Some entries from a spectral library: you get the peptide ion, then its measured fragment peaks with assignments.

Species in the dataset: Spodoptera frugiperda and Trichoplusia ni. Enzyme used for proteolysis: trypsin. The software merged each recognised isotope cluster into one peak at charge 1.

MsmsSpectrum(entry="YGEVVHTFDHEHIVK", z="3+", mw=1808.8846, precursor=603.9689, peak_list=[(120.081, 3, "Imm-F"), (127.602, 2), (129.102, 9, "y1-H2O"), (130.086, 5, "y1-NH3"), (136.065, 4), (136.076, 100, "Imm-Y"), (147.044, 2), (147.113, 15, "y1"), (148.076, 2), (166.085, 2), (169.233, 2), (187.071, 4, "internal GE"), (193.099, 2, "a2"), (221.092, 20, "b2"), (239.113, 3, "internal HT"), (246.182, 12, "y2"), (248.837, 3), (286.141, 15, "internal GEV"), (350.134, 15, "b3"), (359.267, 4, "y3"), (403.211, 4), (496.327, 10, "y4"), (509.236, 3), (516.301, 4), (522.266, 3), (549.954, 3), (558.764, 9), (608.288, 3), (616.297, 3), (631.812, 11, "y10(2+)"), (644.794, 10), (645.286, 4), (663.312, 3), (682.350, 4), (712.328, 3), (712.823, 4), (718.392, 4), (726.325, 8, "b12(2+)"), (730.892, 5, "y12(2+)"), (731.384, 5), (751.371, 4), (762.427, 9, "y6"), (786.905, 4, "y13-NH3(2+)"), (795.407, 5, "y13(2+)"), (795.916, 10), (814.897, 4), (815.414, 15, "y14-NH3(2+)"), (824.928, 20), (1024.500, 5), (1025.530, 5), (1125.570, 34, "y9"), (1244.621, 8, "y10-H2O"), (1262.630, 8, "y10"), (1263.632, 11, "y10 13C"), (1361.701, 20, "y11"), (1401.660, 12), (1567.746, 22), (1646.825, 64, "y14"), (1808.885, 3)])
Match confidence: 99%